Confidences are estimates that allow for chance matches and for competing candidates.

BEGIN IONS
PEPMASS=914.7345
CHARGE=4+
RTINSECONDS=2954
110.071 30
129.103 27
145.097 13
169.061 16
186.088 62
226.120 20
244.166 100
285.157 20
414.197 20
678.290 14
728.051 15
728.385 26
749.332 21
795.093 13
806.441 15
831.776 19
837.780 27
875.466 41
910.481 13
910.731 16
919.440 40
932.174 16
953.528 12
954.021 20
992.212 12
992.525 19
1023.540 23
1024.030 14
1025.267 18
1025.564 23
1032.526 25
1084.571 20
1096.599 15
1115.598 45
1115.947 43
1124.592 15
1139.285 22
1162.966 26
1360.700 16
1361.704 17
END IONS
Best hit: GQVEIKEKLGNEYN[Deamidated]FPVVHLSQLLGLAMGMDPK [toss-up] or GQVEIKEKLGNEYNFPVVHLSQLLGLAMGMDPK isolated at M+1 [long shot] or GQVEIKEKLGN[Deamidated]EYNFPVVHLSQLLGLAMGMDPK [long shot]
Protein match: H(2)/formate:CoB-CoM heterodisulfide,ferredoxin reductase subunit B2 (hdrB2, Q6LYD8)
Location: 241-273
Precursor neutral mass: 3654.909 Da
Fragment assignments for the leading candidate: 244.166 y(2) | 186.088 b(2) | 875.466 b(23)+++ | 919.440 y(9) | 110.071 Imm-H | 837.780 b(22)+++ | 129.103 y(1)-H2O | 728.385 b(19)+++ | 1032.526 y(10) | 1023.540 b(18)++ | 749.332 y(7) | 1084.571 y(20)++ | 414.197 b(4) | 285.157 b(3) | 1361.704 y(13) 13C | 169.061 b(2)-NH3 | 910.731 precursor-NH3++++ 13C | 932.174 b(25)+++ | 1360.700 y(13) | 1124.592 y(30)+++ | 678.290 y(6) | 910.481 precursor-NH3++++ | 795.093 b(21)+++ | 953.528 y(18)++

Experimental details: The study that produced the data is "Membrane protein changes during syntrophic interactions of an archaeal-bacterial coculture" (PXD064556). The study's record names Nitratidesulfovibrio vulgaris str. Hildenborough and Methanococcus maripaludis S2. Conditions of this sample: treatment: monoculture; material: whole cells; medium: CCMA medium, anaerobic, 37 °C; time: stationary phase. Proteins were digested with trypsin. The instrument in this experiment was Orbitrap Exploris 480; ions were fragmented by HCD.